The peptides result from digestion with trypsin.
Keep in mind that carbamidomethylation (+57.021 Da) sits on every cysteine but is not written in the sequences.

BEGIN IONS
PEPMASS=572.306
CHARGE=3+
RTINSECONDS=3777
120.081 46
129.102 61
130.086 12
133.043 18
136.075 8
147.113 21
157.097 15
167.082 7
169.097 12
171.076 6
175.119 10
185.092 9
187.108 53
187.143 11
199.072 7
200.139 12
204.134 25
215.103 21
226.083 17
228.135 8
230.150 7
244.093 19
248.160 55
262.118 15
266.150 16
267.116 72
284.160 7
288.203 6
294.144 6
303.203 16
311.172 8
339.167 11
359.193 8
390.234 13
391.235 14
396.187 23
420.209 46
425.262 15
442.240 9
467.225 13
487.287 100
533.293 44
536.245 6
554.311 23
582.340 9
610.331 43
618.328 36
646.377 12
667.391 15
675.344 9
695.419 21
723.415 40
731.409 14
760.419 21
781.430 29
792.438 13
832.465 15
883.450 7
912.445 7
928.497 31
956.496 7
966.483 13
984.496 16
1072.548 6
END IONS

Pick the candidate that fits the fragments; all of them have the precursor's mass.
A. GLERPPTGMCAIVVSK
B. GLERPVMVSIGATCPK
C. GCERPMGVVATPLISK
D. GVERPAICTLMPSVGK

Choose D, GVERPAICTLMPSVGK. The b and y ions that match come to 1 for A, 1 for B, 1 for C and 14 for D.

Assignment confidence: 99%
Annotated peaks: 129.102 [a2], 130.086 [y1-NH3], 133.043 [Imm-C(cam)], 147.113 [y1], 157.097 [b2], 187.108 [y2-NH3], 204.134 [y2], 266.150 [internal PSV-H2O], 284.160 [internal PSV], 303.203 [y3], 390.234 [y4], 442.240 [b4], 487.287 [y5], 582.340 [a6], 610.331 [b6], 618.328 [y6], 695.419 [a7], 723.415 [b7], 731.409 [y7], 832.465 [y8], 883.450 [b8], 956.496 [a9], 966.483 [b9-H2O], 984.496 [b9]